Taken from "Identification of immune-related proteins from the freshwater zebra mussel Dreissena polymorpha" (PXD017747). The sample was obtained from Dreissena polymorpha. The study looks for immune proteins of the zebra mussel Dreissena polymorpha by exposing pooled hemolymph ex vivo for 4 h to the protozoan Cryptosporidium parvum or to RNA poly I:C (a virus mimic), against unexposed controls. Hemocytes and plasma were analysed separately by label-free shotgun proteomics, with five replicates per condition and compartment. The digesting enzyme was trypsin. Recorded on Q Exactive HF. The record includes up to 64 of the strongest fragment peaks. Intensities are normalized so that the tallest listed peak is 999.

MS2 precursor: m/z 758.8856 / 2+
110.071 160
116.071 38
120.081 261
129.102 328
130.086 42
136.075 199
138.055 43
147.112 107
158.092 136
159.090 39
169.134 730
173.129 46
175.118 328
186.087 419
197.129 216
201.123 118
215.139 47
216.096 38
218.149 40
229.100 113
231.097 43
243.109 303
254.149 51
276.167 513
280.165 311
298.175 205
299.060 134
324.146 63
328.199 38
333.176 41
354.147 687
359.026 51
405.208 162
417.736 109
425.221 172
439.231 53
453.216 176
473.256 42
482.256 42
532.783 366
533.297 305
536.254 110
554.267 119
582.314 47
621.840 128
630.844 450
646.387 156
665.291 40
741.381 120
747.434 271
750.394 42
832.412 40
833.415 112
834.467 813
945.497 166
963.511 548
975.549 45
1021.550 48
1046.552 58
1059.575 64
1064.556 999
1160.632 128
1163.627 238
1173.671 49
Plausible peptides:
1. C[Pyro-carbamidomethyl]LPVTESTLKETR	0.75
Precursor neutral mass: 1515.757 Da
Assigned peaks:
- 158.092: y1-17
- 169.134: internal PV-28
- 173.129: internal VT-28
- 175.118: y1
- 197.129: internal PV
- 201.123: internal VT
- 215.139: internal TL
- 229.100: a2
- 231.097: internal TE
- 276.167: y2
- 280.165: internal PVT-18
- 298.175: internal PVT
- 354.147: b3
- 405.208: y3
- 417.736: y7^2
- 425.221: a4
- 453.216: b4
- 473.256: y8-18^2
- 482.256: y8^2
- 532.783: y9^2
- 533.297: y4
- 536.254: b5-18
- 554.267: b5
- 582.314: y10^2
- 621.840: y11-18^2
- 630.844: y11^2
- 646.387: y5
- 665.291: b6-18
- 747.434: y6
- 834.467: y7
- 945.497: y8-18
- 963.511: y8
- 1046.552: y9-18
- 1064.556: y9
- 1163.627: y10